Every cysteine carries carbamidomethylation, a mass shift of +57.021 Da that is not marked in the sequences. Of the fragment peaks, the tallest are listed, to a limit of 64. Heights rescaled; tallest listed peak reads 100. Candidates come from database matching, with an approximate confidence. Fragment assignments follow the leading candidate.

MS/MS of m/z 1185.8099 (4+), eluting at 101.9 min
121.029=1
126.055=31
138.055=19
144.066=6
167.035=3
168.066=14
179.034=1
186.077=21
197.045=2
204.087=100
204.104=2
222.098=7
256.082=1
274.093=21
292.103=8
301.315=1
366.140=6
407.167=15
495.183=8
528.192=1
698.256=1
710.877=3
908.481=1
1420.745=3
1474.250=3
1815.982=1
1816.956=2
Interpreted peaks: none made
Hits: no peptide assigned
Precursor neutral mass: 4739.210 Da

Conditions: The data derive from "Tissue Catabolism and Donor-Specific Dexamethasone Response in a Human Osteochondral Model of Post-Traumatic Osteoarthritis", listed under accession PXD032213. The sample was taken from Homo sapiens. Experimental condition: material: articular cartilage; clinical group: normal (Collins grade 0-1); treatment: no treatment; time: 21 days culture; medium: low-glucose phenol red-free DMEM. Proteins were cut into peptides with trypsin. These are HCD spectra acquired on Q Exactive HF-X.